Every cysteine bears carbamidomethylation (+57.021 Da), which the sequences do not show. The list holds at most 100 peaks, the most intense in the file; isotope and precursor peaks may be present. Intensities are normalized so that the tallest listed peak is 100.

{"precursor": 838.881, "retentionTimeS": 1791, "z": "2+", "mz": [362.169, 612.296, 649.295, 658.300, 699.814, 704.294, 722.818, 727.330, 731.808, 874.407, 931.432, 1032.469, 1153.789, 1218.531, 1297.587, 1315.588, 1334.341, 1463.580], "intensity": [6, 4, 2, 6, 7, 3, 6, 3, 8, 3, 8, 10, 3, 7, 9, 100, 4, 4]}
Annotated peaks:
612.296: y6
727.330: y7
874.407: y8
931.432: y9
1032.469: y10
1218.531: y12
1315.588: y13
658.300: y13^2
731.808: y14^2
362.169: b3
1297.587: y13-18
649.295: y13-18^2
699.814: y14-64^2
722.818: y14-18^2
Suggested sequence: TIM(ox)PGETGFDSYGASK (99%)
Mods: oxidation on M3
Elemental formula: C72H109N17O27S
Calculated mass: 1675.7400 Da
Bonds covered: 8 of 15
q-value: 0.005

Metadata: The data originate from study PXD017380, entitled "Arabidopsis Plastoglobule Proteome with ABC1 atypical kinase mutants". The material is from Arabidopsis thaliana. Recorded for this sample: strain: Col-0; time: 2.5 weeks growth; medium: soil, 16 hour photoperiod. The sample was digested using trypsin. Recorded on Q Exactive.